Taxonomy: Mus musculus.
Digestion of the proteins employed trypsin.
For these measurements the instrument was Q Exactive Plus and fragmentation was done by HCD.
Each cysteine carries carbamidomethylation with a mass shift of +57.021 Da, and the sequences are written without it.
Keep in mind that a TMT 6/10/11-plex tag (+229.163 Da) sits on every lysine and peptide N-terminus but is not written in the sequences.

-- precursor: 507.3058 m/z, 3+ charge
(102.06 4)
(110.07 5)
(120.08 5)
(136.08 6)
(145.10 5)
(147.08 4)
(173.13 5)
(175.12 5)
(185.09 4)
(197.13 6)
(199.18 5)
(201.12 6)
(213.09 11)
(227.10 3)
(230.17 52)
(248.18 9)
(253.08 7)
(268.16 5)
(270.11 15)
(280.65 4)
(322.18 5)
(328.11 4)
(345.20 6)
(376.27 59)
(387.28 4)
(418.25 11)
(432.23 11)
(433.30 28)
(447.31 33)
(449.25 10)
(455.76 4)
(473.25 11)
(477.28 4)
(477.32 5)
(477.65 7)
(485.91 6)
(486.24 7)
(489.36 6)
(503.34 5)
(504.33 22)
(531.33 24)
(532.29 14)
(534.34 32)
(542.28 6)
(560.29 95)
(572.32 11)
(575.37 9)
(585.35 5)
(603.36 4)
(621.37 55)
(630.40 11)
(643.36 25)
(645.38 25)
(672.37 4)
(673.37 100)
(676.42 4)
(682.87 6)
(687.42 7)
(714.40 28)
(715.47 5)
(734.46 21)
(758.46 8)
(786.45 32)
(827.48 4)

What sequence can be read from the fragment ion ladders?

The precursor's neutral mass is 1518.896 Da, given m/z 507.3058 and charge 3+.

y ladder as read from the C-terminus, with water plus a proton (19.018) as the base:
y1 376.27: +357.25 = K(+229.16)
y2 447.31: +71.04 = A
y3 534.34: +87.03 = S
y4 621.37: +87.03 = S
y5 734.46: +113.09 = L/I
The gap from the last y ion to the whole peptide (MH+) is 785.44, which corresponds to an open gap

Series: b; read from: N-terminus; start: a proton (1.007):
b1 345.20: +344.19 = D with the terminal +229.16
b2 432.23: +87.03 = S
b3 560.29: +128.06 = Q
b4 673.37: +113.08 = L/I
b5 786.45: +113.08 = L/I

matched_peptide = DSQLIISSAK; calculated_mass = 1518.902 Da. The masses do not tell L from I, so that choice is not read from the ladders.

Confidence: firm
Peak labels: 376.27 y1, 447.31 y2, 534.34 y3, 621.37 y4, 734.46 y5, 345.20 b1, 432.23 b2, 560.29 b3, 673.37 b4, 786.45 b5, 603.36 y4-18, 542.28 b3-18, 532.29 a3, 645.38 a4, 758.46 a5, 173.13 int(IS-28), 201.12 int(IS), 230.17 cleaved tag